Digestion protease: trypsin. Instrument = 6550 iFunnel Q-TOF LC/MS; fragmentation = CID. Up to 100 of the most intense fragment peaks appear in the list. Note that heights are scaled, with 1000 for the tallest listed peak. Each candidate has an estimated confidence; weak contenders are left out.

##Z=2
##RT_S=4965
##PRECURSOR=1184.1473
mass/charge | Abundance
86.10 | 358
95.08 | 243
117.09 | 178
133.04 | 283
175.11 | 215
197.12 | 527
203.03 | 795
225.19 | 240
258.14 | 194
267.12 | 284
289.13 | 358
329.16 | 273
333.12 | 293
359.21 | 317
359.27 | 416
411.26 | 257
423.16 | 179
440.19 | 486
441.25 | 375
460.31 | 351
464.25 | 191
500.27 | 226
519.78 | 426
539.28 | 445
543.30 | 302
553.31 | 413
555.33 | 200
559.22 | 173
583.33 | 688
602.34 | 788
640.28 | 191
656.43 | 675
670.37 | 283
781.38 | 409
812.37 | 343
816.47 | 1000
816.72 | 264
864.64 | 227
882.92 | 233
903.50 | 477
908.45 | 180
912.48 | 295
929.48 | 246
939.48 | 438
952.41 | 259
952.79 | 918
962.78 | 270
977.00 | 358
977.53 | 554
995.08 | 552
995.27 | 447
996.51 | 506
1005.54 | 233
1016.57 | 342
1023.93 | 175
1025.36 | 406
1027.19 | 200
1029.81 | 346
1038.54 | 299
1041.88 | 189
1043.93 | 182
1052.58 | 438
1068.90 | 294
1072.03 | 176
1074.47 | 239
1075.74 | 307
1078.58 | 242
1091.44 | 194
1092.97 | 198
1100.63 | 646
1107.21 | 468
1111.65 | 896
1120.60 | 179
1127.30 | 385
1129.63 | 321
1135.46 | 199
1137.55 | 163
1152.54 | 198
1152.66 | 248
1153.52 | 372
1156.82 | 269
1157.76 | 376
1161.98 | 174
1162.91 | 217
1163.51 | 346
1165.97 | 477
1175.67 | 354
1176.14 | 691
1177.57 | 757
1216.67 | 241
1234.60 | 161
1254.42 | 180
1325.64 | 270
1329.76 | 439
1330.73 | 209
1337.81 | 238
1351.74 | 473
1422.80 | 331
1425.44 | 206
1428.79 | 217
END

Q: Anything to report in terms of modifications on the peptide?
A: Modified: yes (carbamidomethylation on C16).

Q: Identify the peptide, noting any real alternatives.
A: LIMGSVSNHVISLAEC[+57.0215]PVTIVK (0.99)

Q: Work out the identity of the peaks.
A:
| m/z | ion |
|---|---|
| 86.10 | imm(L/I) |
| 359.27 | y3+ |
| 411.26 | internal PVTI |
| 460.31 | y4+ |
| 583.33 | b6-H2O+ |
| 656.43 | y6+ |
| 670.37 | b7-H2O+ |
| 816.47 | y7+ |
| 939.48 | b9+ |
| 996.51 | b19-NH3++ |
| 1005.54 | y19++ |
| 1038.54 | b10+ |
| 1129.63 | y10+ |
| 1216.67 | y11+ |
| 1329.76 | y12+ |
| 1351.74 | b13+ |
| 1422.80 | b14+ |

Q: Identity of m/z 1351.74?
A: The ion b13+ gives the peak at m/z 1351.74; it corresponds to the first 13 residues (LIMGSVSNHVISL), charge 1+.

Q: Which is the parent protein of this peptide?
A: UspA domain-containing protein (L484_023651, W9RS34, Morus notabilis), residues 136 to 157.

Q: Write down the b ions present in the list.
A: b9, b10, b13 and b14.